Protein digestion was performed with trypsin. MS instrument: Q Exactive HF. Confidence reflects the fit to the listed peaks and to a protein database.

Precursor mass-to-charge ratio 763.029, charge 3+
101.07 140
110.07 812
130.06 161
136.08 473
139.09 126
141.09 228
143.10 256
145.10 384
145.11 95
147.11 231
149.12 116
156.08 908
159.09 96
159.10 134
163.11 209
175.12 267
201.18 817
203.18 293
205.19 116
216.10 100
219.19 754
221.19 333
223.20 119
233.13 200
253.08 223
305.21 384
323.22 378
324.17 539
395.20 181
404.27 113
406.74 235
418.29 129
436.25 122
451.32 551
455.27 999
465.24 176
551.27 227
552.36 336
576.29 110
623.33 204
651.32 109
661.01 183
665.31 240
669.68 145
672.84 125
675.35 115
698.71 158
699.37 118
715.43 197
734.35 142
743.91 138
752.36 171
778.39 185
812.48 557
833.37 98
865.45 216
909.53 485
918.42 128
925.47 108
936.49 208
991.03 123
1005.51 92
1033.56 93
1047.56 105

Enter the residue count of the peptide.
Its length is 17 residues.

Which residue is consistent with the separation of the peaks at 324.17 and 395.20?
The residue mass of alanine (A) is 71.04, which matches the gap of 71.03.

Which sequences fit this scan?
{"[iTRAQ8plex]-C[Carbamidomethyl]WTLASQQETGYYAPAH": "99%"}

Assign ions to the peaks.
y1+ (156.08), imm. H (110.07), y3+ (324.17), imm. Y (136.08), b4+ (865.45), b5+ (936.49), a2+ (623.33), y4+ (395.20), b1+ (465.24), b3+ (752.36), b3-H2O+ (734.35), imm. Q (101.07), b2+ (651.32), imm. W (159.09), b6-H2O+ (1005.51)

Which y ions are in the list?
y1, y3 and y4.

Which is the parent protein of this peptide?
Chitinase (C7M84_014271, A0A423STZ3), residues 299 to 315; number of other genes with the same peptide: 3.

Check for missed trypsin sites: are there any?
No.

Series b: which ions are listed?
b1, b2, b3, b4 and b5.